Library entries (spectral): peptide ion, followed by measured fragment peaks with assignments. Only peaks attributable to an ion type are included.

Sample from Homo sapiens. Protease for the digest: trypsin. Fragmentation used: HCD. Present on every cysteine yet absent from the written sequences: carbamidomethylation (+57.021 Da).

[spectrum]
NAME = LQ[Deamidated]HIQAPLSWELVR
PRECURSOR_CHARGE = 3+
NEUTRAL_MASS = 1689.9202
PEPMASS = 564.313
m/z (Th) | abundance | Annotation
101.071 | 70 | imm Q
102.056 | 147 | imm E
110.072 | 319 | imm H
141.102 | 83 | int. AP-CO
159.092 | 874 | imm W
169.097 | 77 | int. AP
175.119 | 436 | y1
183.149 | 206 | int. PL-CO
201.124 | 82 | int. LS
211.144 | 102 | int. PL
215.139 | 83 | a2
223.156 | 74 | int. HI-CO
243.134 | 100 | b2
246.125 | 123 | int. SW-CO
251.151 | 102 | int. HI
257.161 | 82 | y2-NH3
274.120 | 111 | int. SW
274.188 | 110 | y2
343.187 | 97 | y5-NH3(2+)
379.210 | 149 | int. HIQ
380.193 | 254 | b3
387.271 | 378 | y3
395.216 | 178 | b7(2+)
403.161 | 83 | int. SWE
493.281 | 106 | b4
516.315 | 622 | y4
621.335 | 205 | b5
664.378 | 96 | a6
692.373 | 725 | b6
702.393 | 471 | y5
789.425 | 999 | b7
902.509 | 282 | b8
Reliability: strong, 95%

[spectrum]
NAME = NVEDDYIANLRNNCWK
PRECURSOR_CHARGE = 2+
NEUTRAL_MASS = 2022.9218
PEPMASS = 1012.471
m/z (Th) | abundance | Annotation
147.113 | 91 | y1
159.092 | 84 | imm W
186.124 | 574 | a2
214.117 | 348 | b2
333.191 | 212 | y2
343.160 | 167 | b3
493.220 | 72 | y3
573.220 | 83 | b5
644.824 | 59 | y10(2+)
719.255 | 77 | b6-NH3
721.306 | 84 | y5
726.365 | 293 | y11(2+)
736.277 | 178 | b6
783.880 | 260 | y12(2+)
841.398 | 65 | y13(2+)
849.357 | 60 | b7
850.362 | 65 | b7 M+1
860.394 | 92 | y6-NH3
877.414 | 179 | y6
905.906 | 255 | y14(2+)
990.495 | 232 | y7
1003.463 | 83 | prec-H2O(2+)
1003.959 | 446 | prec-NH3(2+)
1104.536 | 410 | y8
1158.537 | 226 | y9-NH3
1175.574 | 999 | y9
1271.633 | 102 | y10-NH3
1288.671 | 515 | y10
1434.682 | 72 | y11-NH3
1451.710 | 185 | y11
1452.720 | 298 | y11 M+1
1566.767 | 91 | y12
1681.752 | 249 | y13
1810.809 | 195 | y14
Reliability: very strong, 99%

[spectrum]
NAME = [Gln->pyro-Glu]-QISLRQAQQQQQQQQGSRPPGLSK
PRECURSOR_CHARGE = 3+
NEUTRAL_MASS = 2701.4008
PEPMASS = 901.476
m/z (Th) | abundance | Annotation
234.145 | 357 | y2
257.125 | 351 | int. QQ
390.720 | 103 | b7(2+)
501.307 | 129 | y5
581.338 | 152 | b5
598.360 | 813 | y6
709.398 | 164 | b6
761.393 | 159 | y14-NH3(2+)
780.440 | 706 | b7
890.471 | 161 | b8-H2O
895.797 | 634 | prec-NH3(3+)
898.506 | 888 | y9
908.500 | 999 | b8
1008.552 | 137 | y10-H2O
1009.554 | 391 | y10-NH3
1026.562 | 890 | y10
1036.544 | 764 | b9
1053.047 | 566 | b18(2+)
1147.586 | 154 | b10-NH3
1154.629 | 554 | y11
1164.610 | 660 | b10
1235.137 | 314 | b22(2+)
1264.684 | 193 | y12-H2O
1265.666 | 383 | y12-NH3
1278.664 | 184 | b23(2+)
1279.160 | 328 | b23(2+) M+1
1282.694 | 515 | y12
1292.671 | 725 | b11
1392.743 | 145 | y13-H2O
1410.747 | 342 | y13
1420.728 | 357 | b12
1548.769 | 169 | b13
Reliability: very strong, 99%

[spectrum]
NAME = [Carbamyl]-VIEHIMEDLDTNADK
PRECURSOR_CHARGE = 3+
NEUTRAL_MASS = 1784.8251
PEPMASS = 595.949
m/z (Th) | abundance | Annotation
129.102 | 158 | y1-H2O
130.086 | 93 | y1-NH3
143.081 | 190 | b1
147.113 | 92 | y1
186.087 | 60 | int. NA
223.155 | 134 | int. HI-CO
227.066 | 86 | int. ED-H2O
239.114 | 52 | int. EH-CO
244.130 | 56 | y2-H2O
245.076 | 52 | int. ED
249.098 | 123 | int. EH-H2O
251.150 | 171 | int. HI
262.139 | 254 | y2
267.108 | 237 | int. EH
313.114 | 87 | int. DTN-H2O
331.125 | 64 | int. DTN
333.177 | 180 | y3
362.183 | 89 | int. IEH-H2O
380.192 | 523 | int. IEH
385.210 | 71 | b3
402.163 | 85 | int. DTNA
447.218 | 214 | y4
493.276 | 122 | int. IEHI
511.233 | 52 | int. EHIM
522.267 | 318 | b4
548.267 | 389 | y5
635.349 | 227 | b5
645.287 | 69 | y6-H2O
646.272 | 79 | y6-NH3
663.293 | 999 | y6
701.320 | 54 | y12(2+)
766.393 | 70 | b6
776.377 | 177 | y7
891.410 | 101 | y8
1010.459 | 165 | b8
1151.484 | 170 | y10
Reliability: very strong, 99%

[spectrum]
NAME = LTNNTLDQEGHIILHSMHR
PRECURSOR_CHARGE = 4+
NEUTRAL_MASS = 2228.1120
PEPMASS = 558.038
m/z (Th) | abundance | Annotation
110.073 | 208 | imm H
175.120 | 198 | y1
187.145 | 999 | a2
215.140 | 986 | b2
524.934 | 168 | y13(3+)
526.269 | 172 | b5-H2O
530.258 | 330 | y4
553.535 | 355 | prec-H2O(4+)
553.785 | 987 | prec-NH3(4+)
554.036 | 636 | prec-NH3(4+) M+1
562.625 | 363 | y14(3+)
596.304 | 256 | b16(3+)
596.644 | 378 | b16(3+) M+1
600.827 | 261 | y10(2+)
601.326 | 270 | y10(2+) M+1
634.327 | 211 | y16(3+)
634.661 | 290 | y16(3+) M+1
665.352 | 237 | y11(2+)
672.338 | 823 | y17(3+)
706.019 | 492 | y18(3+)
706.355 | 740 | y18(3+) M+1
720.871 | 167 | y12-NH3(2+)
721.371 | 243 | y12-NH3(2+) M+1
729.380 | 245 | y12(2+)
786.893 | 841 | y13(2+)
843.433 | 488 | y14(2+)
893.954 | 369 | b16(2+)
950.987 | 255 | y16(2+)
Reliability: very strong, 99%